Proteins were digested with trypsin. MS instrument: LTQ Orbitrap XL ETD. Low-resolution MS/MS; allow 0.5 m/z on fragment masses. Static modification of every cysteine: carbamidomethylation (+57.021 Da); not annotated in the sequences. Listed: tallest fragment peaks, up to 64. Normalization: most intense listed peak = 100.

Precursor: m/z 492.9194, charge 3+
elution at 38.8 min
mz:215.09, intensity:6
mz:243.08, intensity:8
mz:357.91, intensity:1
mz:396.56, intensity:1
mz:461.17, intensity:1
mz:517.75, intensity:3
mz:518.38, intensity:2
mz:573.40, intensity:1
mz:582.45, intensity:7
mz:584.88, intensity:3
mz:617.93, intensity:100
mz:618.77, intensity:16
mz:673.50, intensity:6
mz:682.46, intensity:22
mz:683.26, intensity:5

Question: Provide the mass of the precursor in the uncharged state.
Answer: 1475.736 Da, which is the difference m/z − 1.00728 multiplied by 3.

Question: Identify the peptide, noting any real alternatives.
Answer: IEAELEADRQFR
Estimated probability: 99%

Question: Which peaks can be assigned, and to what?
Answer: 517.75 is y8²⁺, 582.45 is y9²⁺, 617.93 is y10²⁺, 682.46 is y11²⁺, 243.08 is b2, 673.50 is y11-H2O²⁺, 215.09 is a2

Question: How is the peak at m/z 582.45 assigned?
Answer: m/z 582.45 = y9²⁺; the last 9 residues (ELEADRQFR), charge 2+.

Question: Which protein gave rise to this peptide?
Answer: RRM domain-containing protein (C3747_11g93, A0A2V2XEP7), residues 12 to 23; the same sequence is also encoded elsewhere (other genes: 3).